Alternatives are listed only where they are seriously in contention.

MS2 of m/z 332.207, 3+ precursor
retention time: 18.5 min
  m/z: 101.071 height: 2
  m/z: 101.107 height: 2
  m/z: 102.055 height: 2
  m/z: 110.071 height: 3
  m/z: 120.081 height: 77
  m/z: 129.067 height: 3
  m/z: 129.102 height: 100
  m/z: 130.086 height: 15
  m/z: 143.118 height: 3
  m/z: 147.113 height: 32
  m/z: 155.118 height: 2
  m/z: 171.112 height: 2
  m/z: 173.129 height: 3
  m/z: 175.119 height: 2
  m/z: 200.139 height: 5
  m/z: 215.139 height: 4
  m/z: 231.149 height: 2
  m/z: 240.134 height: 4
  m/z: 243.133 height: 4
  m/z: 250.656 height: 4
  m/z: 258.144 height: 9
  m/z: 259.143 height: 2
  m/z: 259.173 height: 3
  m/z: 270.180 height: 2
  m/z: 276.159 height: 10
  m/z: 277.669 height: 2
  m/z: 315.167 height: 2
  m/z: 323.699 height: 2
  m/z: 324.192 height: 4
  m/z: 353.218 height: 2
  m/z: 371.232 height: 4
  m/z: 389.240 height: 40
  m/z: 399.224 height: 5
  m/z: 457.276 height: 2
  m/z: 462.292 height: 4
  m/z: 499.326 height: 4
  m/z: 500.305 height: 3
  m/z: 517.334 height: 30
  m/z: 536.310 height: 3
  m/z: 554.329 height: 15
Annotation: 129.10 y1-H2O; 389.24 b9 2+; 147.11 y1; 130.09 y1-NH3; 554.33 y6; 200.14 y2-H2O; 462.29 y10 2+; 240.13 PAA internal; 129.07 b2; 457.28 y5; 101.07 a2; 277.67 y6 2+; 101.11 imm K
Shortlist:
1) AGLAKPPAAAK: very strong, 99%
PTMs: none
Molecular formula: C45H79N13O12
Calculated mass: 993.5971 Da
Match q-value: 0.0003
Protein match: Adherens junction-associated protein 1 (AJAP1, Q9UKB5)
Location: 115-125
Protein's organism: Homo sapiens
Observed mass: 993.599 Da

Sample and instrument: This one is from Homo sapiens. Proteolysis: trypsin. Fragmentation used: HCD.